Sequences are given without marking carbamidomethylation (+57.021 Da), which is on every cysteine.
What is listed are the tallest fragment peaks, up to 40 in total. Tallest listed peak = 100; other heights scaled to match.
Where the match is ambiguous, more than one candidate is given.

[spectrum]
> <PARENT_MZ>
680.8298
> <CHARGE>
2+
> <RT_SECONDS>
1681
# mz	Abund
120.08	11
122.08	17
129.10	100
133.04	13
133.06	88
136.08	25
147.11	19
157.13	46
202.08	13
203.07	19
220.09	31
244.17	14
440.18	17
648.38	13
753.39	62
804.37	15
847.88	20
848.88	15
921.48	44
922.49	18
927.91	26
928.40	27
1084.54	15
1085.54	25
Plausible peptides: {"KPSNPASAPAYGSN": "very likely, 90%"}
Calculated mass: 1359.6419 Da | Matched intensity: 45% | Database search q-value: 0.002 | Cleavage: one end was not made by the enzyme | Order not shown by the fragments: K1-A8, P9-A10
Peak assignments: y1 (133.06) | immonium Y (136.08) | y2-H2O (202.08) | y2-NH3 (203.07) | y2 (220.09) | y4 (440.18) | b8 (753.39) | b10 (921.48) | b11 (1084.54)

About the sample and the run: Origin (species): Solanum lycopersicum. The sample: strain: Micro-Tom; material: stamens from 10 mm floral buds. Digestion protease: trypsin. The instrument used was Q Exactive.